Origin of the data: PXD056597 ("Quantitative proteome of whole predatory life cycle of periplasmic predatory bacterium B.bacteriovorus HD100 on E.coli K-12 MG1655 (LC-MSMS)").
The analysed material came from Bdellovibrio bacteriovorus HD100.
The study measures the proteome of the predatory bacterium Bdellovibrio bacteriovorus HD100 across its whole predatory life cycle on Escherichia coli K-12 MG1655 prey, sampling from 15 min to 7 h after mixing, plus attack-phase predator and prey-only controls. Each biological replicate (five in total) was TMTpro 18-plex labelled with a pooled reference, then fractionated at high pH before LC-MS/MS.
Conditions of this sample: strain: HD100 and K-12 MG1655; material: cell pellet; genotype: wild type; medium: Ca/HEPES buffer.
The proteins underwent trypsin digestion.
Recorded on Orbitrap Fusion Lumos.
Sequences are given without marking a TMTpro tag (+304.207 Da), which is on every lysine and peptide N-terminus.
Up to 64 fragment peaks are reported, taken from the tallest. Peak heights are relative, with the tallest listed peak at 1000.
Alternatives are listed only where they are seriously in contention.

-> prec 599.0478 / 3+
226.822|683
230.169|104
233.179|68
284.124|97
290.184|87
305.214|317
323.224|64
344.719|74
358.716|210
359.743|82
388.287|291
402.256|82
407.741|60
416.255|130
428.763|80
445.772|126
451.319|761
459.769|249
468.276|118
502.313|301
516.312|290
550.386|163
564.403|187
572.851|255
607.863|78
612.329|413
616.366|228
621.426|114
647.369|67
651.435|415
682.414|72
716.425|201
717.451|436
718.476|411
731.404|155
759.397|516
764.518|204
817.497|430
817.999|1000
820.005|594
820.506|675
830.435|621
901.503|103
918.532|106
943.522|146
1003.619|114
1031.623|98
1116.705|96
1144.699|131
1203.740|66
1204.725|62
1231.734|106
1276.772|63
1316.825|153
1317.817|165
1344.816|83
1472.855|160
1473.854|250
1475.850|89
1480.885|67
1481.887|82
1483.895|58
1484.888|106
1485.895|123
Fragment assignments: 451.319 = y1 | 564.403 = y2 | 651.435 = y3 | 764.518 = y4 | 416.255 = b4^2+ | 918.532 = b5 | 459.769 = b5^2+ | 1031.623 = b6 | 516.312 = b6^2+ | 1144.699 = b7 | 572.851 = b7^2+ | 1231.734 = b8 | 616.366 = b8^2+ | 1344.816 = b9 | 407.741 = b4-17^2+ | 901.503 = b5-17 | 1003.619 = a6 | 1116.705 = a7 | 1203.740 = a8 | 1316.825 = a9 | 305.214 = whole tag | 1317.817 = a9 13C
Ranked matches: {"RIQESILSLK": 0.99}
Mods: only the fixed ones; Formula: C68[13C]14H145N17[15N]4O22; Theoretical neutral mass: 1794.1224 Da; Precursor error: -0.5 ppm; Intensity explained: 31%; Cleavages seen: 6 of 9; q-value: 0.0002; Protein's organism: Bdellovibrio bacteriovorus; Precursor neutral mass: 1794.122 Da